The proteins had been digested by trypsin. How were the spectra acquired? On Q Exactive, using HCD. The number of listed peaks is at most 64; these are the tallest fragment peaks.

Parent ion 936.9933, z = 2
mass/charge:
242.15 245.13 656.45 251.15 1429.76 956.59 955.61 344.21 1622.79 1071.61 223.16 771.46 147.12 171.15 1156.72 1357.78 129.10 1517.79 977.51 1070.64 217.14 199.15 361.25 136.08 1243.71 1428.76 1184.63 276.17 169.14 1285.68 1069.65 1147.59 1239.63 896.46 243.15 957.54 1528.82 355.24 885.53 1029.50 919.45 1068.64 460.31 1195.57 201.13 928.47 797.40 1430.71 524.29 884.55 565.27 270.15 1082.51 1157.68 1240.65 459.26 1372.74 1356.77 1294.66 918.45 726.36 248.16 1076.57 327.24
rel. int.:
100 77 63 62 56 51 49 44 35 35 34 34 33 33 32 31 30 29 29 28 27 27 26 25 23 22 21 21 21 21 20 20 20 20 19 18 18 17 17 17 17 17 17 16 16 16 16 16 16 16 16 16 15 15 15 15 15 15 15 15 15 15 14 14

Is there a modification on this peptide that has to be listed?
No reportable modification.

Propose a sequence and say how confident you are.
HLAEQFAVGEIITDMAK (prob. 99%)

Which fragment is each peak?
y1-18	129.10
y1	147.12
y2-17	201.13
a2	223.16
b2	251.15
y5	565.27
b6	726.36
b7	797.40
b8	896.46
p-17^2	928.47
y9	977.51
y10	1076.57
b10	1082.51
y11	1147.59
y12	1294.66
y15	1622.79

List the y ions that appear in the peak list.
y1, y5, y9, y10, y11, y12 and y15.

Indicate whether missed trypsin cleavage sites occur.
No.